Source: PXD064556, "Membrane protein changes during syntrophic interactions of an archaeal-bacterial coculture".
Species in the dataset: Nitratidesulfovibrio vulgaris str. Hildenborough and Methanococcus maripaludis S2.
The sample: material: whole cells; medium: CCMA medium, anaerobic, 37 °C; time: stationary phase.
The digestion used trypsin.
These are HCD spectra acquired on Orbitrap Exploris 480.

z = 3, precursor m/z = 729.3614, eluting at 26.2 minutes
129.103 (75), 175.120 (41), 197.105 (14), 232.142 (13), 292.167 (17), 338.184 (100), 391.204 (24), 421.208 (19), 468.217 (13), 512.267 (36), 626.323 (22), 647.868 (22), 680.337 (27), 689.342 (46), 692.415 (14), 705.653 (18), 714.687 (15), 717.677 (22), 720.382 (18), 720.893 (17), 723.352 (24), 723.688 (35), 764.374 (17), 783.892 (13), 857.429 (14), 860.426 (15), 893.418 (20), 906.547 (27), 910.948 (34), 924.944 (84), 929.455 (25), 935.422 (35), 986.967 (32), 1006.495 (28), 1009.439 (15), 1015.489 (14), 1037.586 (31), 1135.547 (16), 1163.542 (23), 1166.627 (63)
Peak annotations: 175.120: y1, 338.184: y2, 391.204: y6^2, 512.267: y8^2, 626.323: y10^2, 783.892: y13^2, 857.429: y14^2, 929.455: y16^2, 986.967: y17^2, 935.422: b9, 468.217: b9^2, 1163.542: b11, 860.426: b16^2, 924.944: b17^2, 764.374: y6-NH3, 893.418: y7-NH3, 1006.495: y8-NH3, 1135.547: y9-NH3, 197.105: b2-NH3, 723.352: p-H2O^3, 723.688: p-NH3^3, 421.208: int(SFSV)
Top hit: GRDGSFSVEVELETGREYR (prob. 99%)
Elemental formula: C92H144N28O34; Calculated mass: 2185.0400 Da; Precursor error: +10.2 ppm; Share of listed intensity explained: 57%; Bonds covered: 10 of 18; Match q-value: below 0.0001; Taxon: Nitratidesulfovibrio vulgaris